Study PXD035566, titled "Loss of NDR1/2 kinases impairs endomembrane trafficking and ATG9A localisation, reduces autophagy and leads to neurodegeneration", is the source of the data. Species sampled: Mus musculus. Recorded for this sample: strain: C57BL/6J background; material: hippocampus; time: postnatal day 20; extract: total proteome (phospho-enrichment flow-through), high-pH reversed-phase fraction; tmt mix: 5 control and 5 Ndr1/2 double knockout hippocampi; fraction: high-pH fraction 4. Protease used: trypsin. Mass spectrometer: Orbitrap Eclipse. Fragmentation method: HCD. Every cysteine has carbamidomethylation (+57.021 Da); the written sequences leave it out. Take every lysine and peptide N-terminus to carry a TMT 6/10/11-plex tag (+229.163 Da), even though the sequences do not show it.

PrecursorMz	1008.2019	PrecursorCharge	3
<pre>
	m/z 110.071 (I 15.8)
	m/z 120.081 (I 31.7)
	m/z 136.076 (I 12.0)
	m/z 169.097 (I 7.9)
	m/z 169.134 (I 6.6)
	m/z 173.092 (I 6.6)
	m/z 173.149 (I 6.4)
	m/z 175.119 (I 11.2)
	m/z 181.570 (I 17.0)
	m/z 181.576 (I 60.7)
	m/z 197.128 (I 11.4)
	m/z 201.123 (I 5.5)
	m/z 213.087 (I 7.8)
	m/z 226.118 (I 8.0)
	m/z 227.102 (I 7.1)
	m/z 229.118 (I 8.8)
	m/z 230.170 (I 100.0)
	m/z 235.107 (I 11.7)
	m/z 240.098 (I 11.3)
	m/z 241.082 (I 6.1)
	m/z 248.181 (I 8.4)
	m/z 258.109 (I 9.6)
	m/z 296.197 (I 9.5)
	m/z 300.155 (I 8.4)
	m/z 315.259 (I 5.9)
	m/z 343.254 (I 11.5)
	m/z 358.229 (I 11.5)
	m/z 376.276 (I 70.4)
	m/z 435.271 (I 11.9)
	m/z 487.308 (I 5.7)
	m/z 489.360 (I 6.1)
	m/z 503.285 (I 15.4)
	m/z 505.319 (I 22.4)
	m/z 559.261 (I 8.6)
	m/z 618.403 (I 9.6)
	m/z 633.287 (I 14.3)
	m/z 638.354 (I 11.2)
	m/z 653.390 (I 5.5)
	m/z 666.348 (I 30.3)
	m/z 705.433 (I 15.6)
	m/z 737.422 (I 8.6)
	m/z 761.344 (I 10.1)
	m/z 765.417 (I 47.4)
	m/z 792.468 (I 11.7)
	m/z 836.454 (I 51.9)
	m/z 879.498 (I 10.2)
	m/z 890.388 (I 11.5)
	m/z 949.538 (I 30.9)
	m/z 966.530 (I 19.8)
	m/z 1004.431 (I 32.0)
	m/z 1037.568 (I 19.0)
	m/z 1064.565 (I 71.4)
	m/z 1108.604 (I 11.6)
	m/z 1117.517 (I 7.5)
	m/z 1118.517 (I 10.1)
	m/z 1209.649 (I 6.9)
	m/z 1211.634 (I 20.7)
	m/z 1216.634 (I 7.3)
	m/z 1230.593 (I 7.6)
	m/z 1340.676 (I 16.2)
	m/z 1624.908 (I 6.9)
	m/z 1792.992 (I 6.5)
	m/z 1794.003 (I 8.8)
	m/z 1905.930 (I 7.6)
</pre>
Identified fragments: 175.119 -> y1, 435.271 -> y3, 1216.634 -> y10, 1624.908 -> y14, 1792.992 -> y16, 358.229 -> b1, 633.287 -> b3, 761.344 -> b4, 890.388 -> b5, 1004.431 -> b6, 1117.517 -> b7, 1230.593 -> b8, 110.071 -> H immonium, 120.081 -> F immonium, 230.170 -> cleaved tag, 1118.517 -> b7 isotope, 1794.003 -> y16 isotope
Proposed peptides:
1. QCDQENLLPAPVVLTSVHELDLFR - 0.90
Mods: only the fixed ones | Theoretical neutral mass: 3021.5796 Da | Mass error: +1.4 ppm | Protein: Protein DENND6B (Dennd6b, Q9D9V7) | Species: Mus musculus | Neutral mass: 3021.584 Da | Order not fixed by the main ion series: C2-D3, P9-A10, P11-L14, T15-D21, L22-F23
Looks chimeric with: LCYVALDFEQEM[Oxidation]ATAASSSSLEK [z=3] - 376.276 -> y1, 503.285 -> b2, 505.319 -> y2, 618.403 -> y3, 666.348 -> b3, 705.433 -> y4, 765.417 -> b4, 792.468 -> y5, 836.454 -> b5, 879.498 -> y6, 949.538 -> b6, 966.530 -> y7, 1037.568 -> y8, 1064.565 -> b7, 1108.604 -> y9, 1209.649 -> y10, 1211.634 -> b8, 1340.676 -> b9